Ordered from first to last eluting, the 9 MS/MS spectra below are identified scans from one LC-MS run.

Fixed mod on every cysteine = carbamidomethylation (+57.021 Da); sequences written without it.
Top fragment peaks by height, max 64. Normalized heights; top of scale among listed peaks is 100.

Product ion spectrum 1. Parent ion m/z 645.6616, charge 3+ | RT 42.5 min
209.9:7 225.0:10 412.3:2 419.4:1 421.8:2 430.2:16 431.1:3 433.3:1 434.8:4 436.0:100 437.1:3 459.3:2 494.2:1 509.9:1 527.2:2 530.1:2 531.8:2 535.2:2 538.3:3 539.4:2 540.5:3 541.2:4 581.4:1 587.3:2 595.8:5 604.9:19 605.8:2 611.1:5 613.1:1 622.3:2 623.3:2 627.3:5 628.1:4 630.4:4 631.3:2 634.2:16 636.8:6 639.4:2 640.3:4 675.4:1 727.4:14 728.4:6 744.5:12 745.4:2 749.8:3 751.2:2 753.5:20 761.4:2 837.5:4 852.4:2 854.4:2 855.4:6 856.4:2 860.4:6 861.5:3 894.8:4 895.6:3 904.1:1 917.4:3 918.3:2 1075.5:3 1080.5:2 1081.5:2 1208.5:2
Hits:
1. KELDTSSVGYQSPLPADK - 99%
Molecular formula: C84H135N21O31; Measured neutral mass: 1933.963 Da
Ions assigned: 430.2 (y4); 431.1 (y4 13C); 531.8 (b10-H2O++); 538.3 (y10++); 541.2 (b10++); 587.3 (b5); 595.8 (b11-H2O++); 604.9 (b11++); 640.3 (y6); 727.4 (y7); 728.4 (y7 13C); 744.5 (b14-H2O++); 753.5 (b14++); 855.4 (y8); 856.4 (y8 13C); 860.4 (b8); 861.5 (b8 13C); 917.4 (b9); 918.3 (b9 13C); 1075.5 (y10); 1080.5 (b10); 1081.5 (b10 13C)

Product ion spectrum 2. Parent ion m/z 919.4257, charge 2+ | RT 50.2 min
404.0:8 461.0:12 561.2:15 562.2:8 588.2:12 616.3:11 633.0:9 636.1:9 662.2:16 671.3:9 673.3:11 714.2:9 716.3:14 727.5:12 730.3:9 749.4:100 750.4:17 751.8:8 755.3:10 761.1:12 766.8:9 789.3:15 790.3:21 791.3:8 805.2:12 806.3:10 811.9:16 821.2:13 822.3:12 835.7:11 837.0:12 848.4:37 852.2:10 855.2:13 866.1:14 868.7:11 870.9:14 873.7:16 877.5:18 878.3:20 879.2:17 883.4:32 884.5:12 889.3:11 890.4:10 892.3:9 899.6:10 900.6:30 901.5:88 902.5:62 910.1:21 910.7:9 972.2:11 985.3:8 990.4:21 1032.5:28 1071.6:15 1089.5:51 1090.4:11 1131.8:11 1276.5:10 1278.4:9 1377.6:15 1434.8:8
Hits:
1. LEESTDMLAVSTEQER - 90%
Molecular formula: C74H124N20O32S; Measured neutral mass: 1836.837 Da
Ions assigned: 561.2 (y4); 662.2 (y5); 749.4 (y6); 750.4 (y6 13C); 806.3 (b7); 848.4 (y7); 901.5 (b8-H2O or y8-H2O); 990.4 (b9); 1032.5 (y9); 1089.5 (b10); 1090.4 (b10 13C)

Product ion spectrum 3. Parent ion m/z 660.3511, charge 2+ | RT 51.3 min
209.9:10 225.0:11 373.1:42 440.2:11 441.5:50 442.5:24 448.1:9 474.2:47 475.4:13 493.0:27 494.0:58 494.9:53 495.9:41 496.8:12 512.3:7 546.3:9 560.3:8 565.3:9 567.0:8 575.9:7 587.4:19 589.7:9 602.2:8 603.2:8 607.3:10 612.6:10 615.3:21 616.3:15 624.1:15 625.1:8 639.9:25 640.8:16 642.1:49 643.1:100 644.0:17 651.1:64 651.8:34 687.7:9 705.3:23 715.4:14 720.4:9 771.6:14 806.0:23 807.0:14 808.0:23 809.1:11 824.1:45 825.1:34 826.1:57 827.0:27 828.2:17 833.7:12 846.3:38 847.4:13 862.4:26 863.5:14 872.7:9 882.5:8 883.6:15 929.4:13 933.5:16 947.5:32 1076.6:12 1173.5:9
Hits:
1. LDSAAFQLTPTR - 99%
Molecular formula: C58H94N16O19; Measured neutral mass: 1318.688 Da
Ions assigned: 373.1 (y3); 440.2 (b5-H2O); 474.2 (y4); 475.4 (y4 13C); 546.3 (y10++); 587.4 (y5); 651.1 (precursor-H2O++); 715.4 (y6); 846.3 (b8); 847.4 (b8 13C); 862.4 (y7); 863.5 (y7 13C); 929.4 (b9-H2O); 933.5 (y8); 947.5 (b9)

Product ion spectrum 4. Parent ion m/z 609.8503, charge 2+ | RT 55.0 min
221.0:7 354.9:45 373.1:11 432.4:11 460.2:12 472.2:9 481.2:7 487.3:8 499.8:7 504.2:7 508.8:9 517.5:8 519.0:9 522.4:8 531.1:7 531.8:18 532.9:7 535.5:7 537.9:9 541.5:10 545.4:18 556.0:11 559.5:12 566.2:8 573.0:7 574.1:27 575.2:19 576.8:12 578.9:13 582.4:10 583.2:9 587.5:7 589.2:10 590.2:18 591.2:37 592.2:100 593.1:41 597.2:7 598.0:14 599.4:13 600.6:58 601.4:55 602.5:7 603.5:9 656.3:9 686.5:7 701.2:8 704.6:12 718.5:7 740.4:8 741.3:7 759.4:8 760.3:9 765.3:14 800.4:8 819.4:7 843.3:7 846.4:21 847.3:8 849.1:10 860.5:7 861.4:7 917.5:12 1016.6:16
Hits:
1. TTVGTTILDAVK - 99%
Molecular formula: C53H95N13O19; Measured neutral mass: 1217.686 Da
Ions assigned: 432.4 (y4); 460.2 (b5); 508.8 (y10++); 545.4 (y5); 559.5 (y11++); 600.6 (precursor-H2O++); 656.3 (b7-H2O); 759.4 (y7); 860.5 (y8); 917.5 (y9); 1016.6 (y10)

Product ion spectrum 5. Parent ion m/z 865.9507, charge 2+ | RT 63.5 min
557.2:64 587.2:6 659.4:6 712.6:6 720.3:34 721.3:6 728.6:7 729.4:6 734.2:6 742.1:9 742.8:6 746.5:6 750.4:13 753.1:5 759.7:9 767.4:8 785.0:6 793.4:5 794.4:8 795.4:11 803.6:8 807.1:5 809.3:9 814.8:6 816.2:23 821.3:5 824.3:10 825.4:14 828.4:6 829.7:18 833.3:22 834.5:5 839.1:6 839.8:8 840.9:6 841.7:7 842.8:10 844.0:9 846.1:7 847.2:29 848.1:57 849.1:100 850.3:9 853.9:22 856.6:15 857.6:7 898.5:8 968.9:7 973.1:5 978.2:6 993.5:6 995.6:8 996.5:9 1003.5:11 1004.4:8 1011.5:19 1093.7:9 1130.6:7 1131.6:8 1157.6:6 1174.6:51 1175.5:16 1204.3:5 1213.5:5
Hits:
1. EEEVLQGIIYPPTSR - 90%
Molecular formula: C77H123N19O26; Measured neutral mass: 1729.887 Da
Ions assigned: 557.2 (y5); 720.3 (y6); 721.3 (y6 13C); 767.4 (b7-H2O); 833.3 (y7); 834.5 (y7 13C); 898.5 (b8); 993.5 (b9-H2O); 1003.5 (y9); 1004.4 (y9 13C); 1011.5 (b9); 1131.6 (y10); 1174.6 (b10); 1175.5 (b10 13C)

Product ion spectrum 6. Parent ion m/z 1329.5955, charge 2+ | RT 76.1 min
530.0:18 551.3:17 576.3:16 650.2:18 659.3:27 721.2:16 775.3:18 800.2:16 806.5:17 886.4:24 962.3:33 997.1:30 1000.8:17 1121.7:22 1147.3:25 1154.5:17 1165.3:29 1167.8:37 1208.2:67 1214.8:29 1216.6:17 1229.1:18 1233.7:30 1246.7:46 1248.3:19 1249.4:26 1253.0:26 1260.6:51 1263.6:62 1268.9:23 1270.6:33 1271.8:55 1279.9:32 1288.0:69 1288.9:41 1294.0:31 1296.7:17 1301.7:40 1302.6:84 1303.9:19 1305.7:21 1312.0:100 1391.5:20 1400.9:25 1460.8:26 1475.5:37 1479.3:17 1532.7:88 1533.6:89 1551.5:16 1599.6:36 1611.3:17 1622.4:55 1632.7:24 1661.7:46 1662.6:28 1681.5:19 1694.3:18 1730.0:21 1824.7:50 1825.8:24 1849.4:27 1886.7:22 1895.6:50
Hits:
1. LEEDYIAYEGPDFNDLDENLQR - 90%
Molecular formula: C116H168N28O44; Measured neutral mass: 2657.176 Da
Ions assigned: 530.0 (y4); 650.2 (b5); 659.3 (y5); 1165.3 (b10-H2O); 1263.6 (y10); 1475.5 (y12); 1532.7 (y13); 1533.6 (y13 13C); 1661.7 (y14); 1662.6 (y14 13C); 1824.7 (y15); 1825.8 (y15 13C); 1895.6 (y16)

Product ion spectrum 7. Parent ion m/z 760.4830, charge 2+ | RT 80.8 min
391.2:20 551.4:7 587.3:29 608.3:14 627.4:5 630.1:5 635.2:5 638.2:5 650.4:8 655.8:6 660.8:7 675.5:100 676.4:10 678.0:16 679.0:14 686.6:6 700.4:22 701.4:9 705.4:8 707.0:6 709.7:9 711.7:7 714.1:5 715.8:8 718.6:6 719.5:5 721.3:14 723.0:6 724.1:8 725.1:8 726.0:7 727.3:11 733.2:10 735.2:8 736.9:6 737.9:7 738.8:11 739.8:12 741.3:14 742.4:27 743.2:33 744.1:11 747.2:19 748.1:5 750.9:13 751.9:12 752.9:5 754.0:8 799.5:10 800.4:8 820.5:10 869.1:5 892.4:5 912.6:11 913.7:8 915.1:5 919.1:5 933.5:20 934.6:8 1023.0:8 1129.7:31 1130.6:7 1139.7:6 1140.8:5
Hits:
1. VAPIQVIVIPVPFK - 99%
Molecular formula: C76H126N16O16; Measured neutral mass: 1518.951 Da
Ions assigned: 391.2 (y3); 587.3 (y5); 608.3 (b6); 675.5 (y12++); 700.4 (y6); 701.4 (y6 13C); 721.3 (b7); 799.5 (y7); 820.5 (b8); 912.6 (y8); 913.7 (y8 13C); 933.5 (b9); 934.6 (b9 13C); 1129.7 (b11); 1130.6 (b11 13C); 1139.7 (y10); 1140.8 (y10 13C)

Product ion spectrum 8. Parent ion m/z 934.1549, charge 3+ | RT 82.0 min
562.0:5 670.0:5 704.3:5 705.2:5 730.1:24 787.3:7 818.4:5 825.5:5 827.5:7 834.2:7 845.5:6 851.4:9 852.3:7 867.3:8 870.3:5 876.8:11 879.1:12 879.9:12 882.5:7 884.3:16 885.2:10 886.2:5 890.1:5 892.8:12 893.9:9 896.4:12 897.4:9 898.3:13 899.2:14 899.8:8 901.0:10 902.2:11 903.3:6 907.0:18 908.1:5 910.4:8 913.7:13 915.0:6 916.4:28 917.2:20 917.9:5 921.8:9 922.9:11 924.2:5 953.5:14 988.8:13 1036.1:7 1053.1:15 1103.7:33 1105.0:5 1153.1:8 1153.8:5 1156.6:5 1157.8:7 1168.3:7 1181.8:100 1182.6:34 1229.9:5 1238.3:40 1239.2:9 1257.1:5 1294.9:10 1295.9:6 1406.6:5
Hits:
1. DPILGVTEAFLADPSPDKVNVGVGAYR - 99%
Molecular formula: C126H198N32O40; Measured neutral mass: 2799.443 Da
Ions assigned: 704.3 (y7-NH3); 730.1 (y14++); 818.4 (y8-NH3); 825.5 (b8); 879.9 (y17++); 896.4 (b9); 916.4 (y9-H2O); 953.5 (y18++); 988.8 (y19++); 1053.1 (y20++); 1103.7 (y21++); 1153.1 (y22++); 1156.6 (b11); 1168.3 (b23++); 1181.8 (y23++); 1238.3 (y24++); 1294.9 (y25++)

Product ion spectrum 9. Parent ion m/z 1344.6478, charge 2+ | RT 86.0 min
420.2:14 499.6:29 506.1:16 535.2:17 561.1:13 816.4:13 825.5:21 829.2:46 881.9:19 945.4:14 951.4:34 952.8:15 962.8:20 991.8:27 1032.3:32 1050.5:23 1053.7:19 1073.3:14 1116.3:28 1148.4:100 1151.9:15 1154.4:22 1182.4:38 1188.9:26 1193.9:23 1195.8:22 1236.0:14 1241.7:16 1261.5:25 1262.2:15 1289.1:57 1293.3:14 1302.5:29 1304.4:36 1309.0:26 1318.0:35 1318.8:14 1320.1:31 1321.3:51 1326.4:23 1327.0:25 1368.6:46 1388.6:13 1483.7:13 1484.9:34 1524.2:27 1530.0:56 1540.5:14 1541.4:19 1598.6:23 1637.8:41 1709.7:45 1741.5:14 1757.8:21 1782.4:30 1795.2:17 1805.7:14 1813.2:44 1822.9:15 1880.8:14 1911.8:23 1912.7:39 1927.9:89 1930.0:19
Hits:
1. QDYQLIDITDDGYVSLLTESGNTK - 90%
Molecular formula: C116H182N28O45; Measured neutral mass: 2687.281 Da
Ions assigned: 506.1 (y5); 535.2 (b4); 945.4 (y9-NH3); 1073.3 (b9-NH3); 1148.4 (y11); 1302.5 (b11-H2O); 1368.6 (y13); 1483.7 (y14); 1540.5 (b13); 1598.6 (y15); 1709.7 (b15-NH3); 1927.9 (y18)

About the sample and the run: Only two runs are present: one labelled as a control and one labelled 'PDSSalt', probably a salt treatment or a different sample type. Digestion was done with trypsin. Method used for fragmentation: CID. Expect fragment mass errors of up to 0.5 m/z.